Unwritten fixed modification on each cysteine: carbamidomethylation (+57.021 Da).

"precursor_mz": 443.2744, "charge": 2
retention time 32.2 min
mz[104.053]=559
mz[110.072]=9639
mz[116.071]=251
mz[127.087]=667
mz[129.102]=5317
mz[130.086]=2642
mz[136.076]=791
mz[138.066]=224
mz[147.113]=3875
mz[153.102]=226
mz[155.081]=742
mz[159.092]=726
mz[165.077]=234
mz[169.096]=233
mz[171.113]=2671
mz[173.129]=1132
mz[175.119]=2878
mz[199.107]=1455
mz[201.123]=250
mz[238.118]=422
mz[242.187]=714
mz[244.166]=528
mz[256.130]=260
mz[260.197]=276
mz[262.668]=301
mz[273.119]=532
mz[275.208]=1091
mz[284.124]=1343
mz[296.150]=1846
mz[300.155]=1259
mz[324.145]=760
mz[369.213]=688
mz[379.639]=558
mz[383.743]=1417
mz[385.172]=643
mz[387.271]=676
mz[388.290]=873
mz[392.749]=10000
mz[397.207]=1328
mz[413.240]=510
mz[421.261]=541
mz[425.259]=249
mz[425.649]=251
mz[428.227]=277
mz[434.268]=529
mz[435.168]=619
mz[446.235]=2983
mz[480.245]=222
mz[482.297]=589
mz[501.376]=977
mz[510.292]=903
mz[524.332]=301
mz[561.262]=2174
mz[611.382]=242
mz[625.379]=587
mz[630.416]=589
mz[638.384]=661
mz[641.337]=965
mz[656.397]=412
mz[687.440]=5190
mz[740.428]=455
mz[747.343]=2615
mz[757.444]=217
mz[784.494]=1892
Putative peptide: TPGEILKK - 0.99
Modified residues: none | Error: +1.3 ppm | Bond coverage: 7 of 7 | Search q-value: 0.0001 | Order not fixed by the main ion series: none
Fragment annotation:
mz[104.053]=559 ?
mz[110.072]=9639 ?
mz[116.071]=251 ?
mz[127.087]=667 int PG-28
mz[129.102]=5317 y1-18
mz[130.086]=2642 y1-17
mz[136.076]=791 ?
mz[138.066]=224 ?
mz[147.113]=3875 y1
mz[153.102]=226 ?
mz[155.081]=742 int PG
mz[159.092]=726 ?
mz[165.077]=234 ?
mz[169.096]=233 ?
mz[171.113]=2671 a2
mz[173.129]=1132 ?
mz[175.119]=2878 ?
mz[199.107]=1455 b2
mz[201.123]=250 ?
mz[238.118]=422 b3-18
mz[242.187]=714 int LK
mz[244.166]=528 ?
mz[256.130]=260 b3
mz[260.197]=276 ?
mz[262.668]=301 ?
mz[273.119]=532 ?
mz[275.208]=1091 y2
mz[284.124]=1343 int PGE
mz[296.150]=1846 ?
mz[300.155]=1259 int GEI
mz[324.145]=760 ?
mz[369.213]=688 ?
mz[379.639]=558 ?
mz[383.743]=1417 y7-18^2
mz[385.172]=643 b4
mz[387.271]=676 ?
mz[388.290]=873 y3
mz[392.749]=10000 y7^2
mz[397.207]=1328 int PGEI
mz[413.240]=510 int GEIL
mz[421.261]=541 ?
mz[425.259]=249 ?
mz[425.649]=251 ?
mz[428.227]=277 ?
mz[434.268]=529 precursor-18^2
mz[435.168]=619 ?
mz[446.235]=2983 ?
mz[480.245]=222 b5-18
mz[482.297]=589 ?
mz[501.376]=977 y4
mz[510.292]=903 int PGEIL
mz[524.332]=301 ?
mz[561.262]=2174 ?
mz[611.382]=242 ?
mz[625.379]=587 ?
mz[630.416]=589 y5
mz[638.384]=661 int PGEILK
mz[641.337]=965 ?
mz[656.397]=412 ?
mz[687.440]=5190 y6
mz[740.428]=455 ?
mz[747.343]=2615 ?
mz[757.444]=217 ?
mz[784.494]=1892 y7

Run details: Protease for the digest: trypsin. Mass spectrometer: Q Exactive.